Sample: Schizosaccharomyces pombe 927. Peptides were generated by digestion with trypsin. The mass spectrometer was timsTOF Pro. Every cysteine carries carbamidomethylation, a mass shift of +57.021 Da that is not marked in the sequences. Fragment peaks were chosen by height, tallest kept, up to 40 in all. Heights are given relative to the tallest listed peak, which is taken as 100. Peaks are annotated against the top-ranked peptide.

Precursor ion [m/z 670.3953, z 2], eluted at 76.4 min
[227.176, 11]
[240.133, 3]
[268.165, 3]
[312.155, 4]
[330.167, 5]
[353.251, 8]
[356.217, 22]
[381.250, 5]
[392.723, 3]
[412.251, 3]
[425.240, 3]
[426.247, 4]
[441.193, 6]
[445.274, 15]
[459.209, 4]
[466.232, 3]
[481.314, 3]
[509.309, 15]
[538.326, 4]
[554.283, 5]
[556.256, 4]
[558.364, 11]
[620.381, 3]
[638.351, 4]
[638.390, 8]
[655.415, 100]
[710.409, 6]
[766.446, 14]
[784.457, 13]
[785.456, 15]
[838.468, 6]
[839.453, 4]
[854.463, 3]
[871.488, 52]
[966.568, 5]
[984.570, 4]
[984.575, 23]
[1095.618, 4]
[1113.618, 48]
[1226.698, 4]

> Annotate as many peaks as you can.
- y4, 445.274
- y5, 558.364
- y6, 655.415
- y7, 784.457
- y8, 871.488
- y9, 984.570
- y10, 1113.618
- y11, 1226.698
- b2, 227.176
- b3, 356.217
- y6-NH3, 638.390
- y7-H2O, 766.446
- y8-NH3, 854.463
- y9-H2O, 966.568
- y10-H2O, 1095.618
- b5-H2O, 538.326
- PLG internal, 268.165
- ELS-H2O internal, 312.155
- ELS internal, 330.167
- PLGL internal, 381.250
- ELSE internal, 459.209
- PLGLQ internal, 509.309

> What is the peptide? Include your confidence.
* LIELSEPLGLQK	0.99

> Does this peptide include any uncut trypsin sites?
Zero.